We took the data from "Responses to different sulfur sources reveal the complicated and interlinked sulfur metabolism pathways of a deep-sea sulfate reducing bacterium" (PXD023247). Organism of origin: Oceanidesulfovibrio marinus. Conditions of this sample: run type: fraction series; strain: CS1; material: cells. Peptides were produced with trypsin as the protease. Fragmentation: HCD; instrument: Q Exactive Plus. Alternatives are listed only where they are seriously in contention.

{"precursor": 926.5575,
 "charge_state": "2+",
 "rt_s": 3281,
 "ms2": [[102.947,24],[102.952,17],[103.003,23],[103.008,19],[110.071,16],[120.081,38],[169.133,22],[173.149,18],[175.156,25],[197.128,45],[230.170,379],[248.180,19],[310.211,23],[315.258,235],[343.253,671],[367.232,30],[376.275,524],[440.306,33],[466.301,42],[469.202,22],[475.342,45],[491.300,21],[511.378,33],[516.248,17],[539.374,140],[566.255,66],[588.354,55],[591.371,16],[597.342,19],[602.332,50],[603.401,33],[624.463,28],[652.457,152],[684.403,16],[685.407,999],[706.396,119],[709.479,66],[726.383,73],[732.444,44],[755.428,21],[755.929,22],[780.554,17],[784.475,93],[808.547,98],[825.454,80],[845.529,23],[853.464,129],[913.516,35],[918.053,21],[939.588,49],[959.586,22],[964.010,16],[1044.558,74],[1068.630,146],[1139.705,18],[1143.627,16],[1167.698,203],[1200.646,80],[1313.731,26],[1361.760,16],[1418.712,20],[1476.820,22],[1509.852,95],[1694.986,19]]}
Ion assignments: {"376.275": "y1 +K[+229.1629]", "491.300": "y2 +D", "588.354": "y3 +P", "685.407": "y4 +P", "784.475": "y5 +V", "913.516": "y6 +E", "1044.558": "y7 +M", "1143.627": "y8 +V", "1200.646": "y9 +G", "1313.731": "y10 +I", "1509.852": "y12 +PV", "755.428": "y12^2", "343.253": "b1 +[+229.1629]-L", "440.306": "b2 +P", "539.374": "b3 +V", "652.457": "b4 +I", "709.479": "b5 +G", "808.547": "b6 +V", "939.588": "b7 +M", "1068.630": "b8 +E", "1167.698": "b9 +V", "1476.820": "b12 +PPD", "315.258": "a1", "511.378": "a3", "624.463": "a4", "780.554": "a6", "1139.705": "a9", "169.133": "internal PV-CO", "197.128": "internal PV", "310.211": "internal PVI", "367.232": "internal PVIG", "466.301": "internal PVIGV", "597.342": "internal PVIGVM", "230.170": "cleaved tag", "755.929": "y12^2+i"}
Likeliest peptide: [+229.1629]-LPVIGVMEVPPDK[+229.1629]
P(correct): 0.99
Modified residues: a TMT 6/10/11-plex tag on the N-terminus and a TMT 6/10/11-plex tag on K13
Molecular formula: C80[13C]8H148N16[15N]2O22S
Share of listed intensity explained: 81%
From protein: UTP--glucose-1-phosphate uridylyltransferase (galU, A0A6P1ZF85)
Organism: Oceanidesulfovibrio marinus
Looks chimeric with: [+229.1629]-TFIDFPPQQDPASFNLEQVK[+229.1629] (3+), giving y2 475.342, b3 591.371, y3 603.401, b4 706.396, y4 732.444, y5 845.529, b5 853.464, y10 1361.760, b10 1418.712